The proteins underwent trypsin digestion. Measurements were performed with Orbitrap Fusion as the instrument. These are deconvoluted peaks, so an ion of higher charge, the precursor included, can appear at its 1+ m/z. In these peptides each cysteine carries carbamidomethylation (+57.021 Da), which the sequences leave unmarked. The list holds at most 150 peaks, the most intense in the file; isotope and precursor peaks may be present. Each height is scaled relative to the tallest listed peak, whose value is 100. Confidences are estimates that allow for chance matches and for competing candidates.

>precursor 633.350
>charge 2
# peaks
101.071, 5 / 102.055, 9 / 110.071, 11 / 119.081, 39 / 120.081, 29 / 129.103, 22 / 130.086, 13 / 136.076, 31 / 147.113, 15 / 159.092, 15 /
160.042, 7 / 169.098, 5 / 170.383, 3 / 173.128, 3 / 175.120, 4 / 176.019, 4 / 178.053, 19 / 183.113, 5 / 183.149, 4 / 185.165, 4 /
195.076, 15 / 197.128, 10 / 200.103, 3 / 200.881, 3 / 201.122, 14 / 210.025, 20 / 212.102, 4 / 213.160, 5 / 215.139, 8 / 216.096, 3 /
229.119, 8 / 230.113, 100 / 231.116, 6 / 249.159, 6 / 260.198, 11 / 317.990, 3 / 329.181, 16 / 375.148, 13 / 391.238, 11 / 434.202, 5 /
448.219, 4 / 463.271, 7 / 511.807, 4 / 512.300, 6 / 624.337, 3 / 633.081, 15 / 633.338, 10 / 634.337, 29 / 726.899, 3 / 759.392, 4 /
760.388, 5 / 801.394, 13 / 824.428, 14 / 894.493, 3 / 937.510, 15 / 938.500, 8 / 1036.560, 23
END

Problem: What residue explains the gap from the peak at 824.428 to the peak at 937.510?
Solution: Here the gap is 113.082, a match for leucine or isoleucine (L/I) with its residue mass of 113.084.

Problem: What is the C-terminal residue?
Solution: Residue: lysine (K).

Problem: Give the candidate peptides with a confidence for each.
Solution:
1. TQVLGNYVMLK (high)

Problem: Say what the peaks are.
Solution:
101.071: imm Q
129.103: y1-H2O
130.086: y1-NH3
136.076: imm Y
147.113: y1
212.102: b2-H2O
230.113: b2
231.116: b2 13C
260.198: y2
329.181: b3
391.238: y3
434.202: GNYV internal
448.219: LGNY internal
624.337: prec-H2O++
824.428: y7
937.510: y8

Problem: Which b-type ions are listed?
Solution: b2 and b3.

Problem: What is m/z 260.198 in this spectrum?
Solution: The peak at m/z 260.198 is the ion y2, which here means the last 2 residues (LK), charge 1+.

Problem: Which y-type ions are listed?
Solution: y1, y2, y3, y7 and y8.

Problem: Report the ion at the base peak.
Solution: m/z 230.113, ion b2, the first 2 residues (TQ), charge 1+.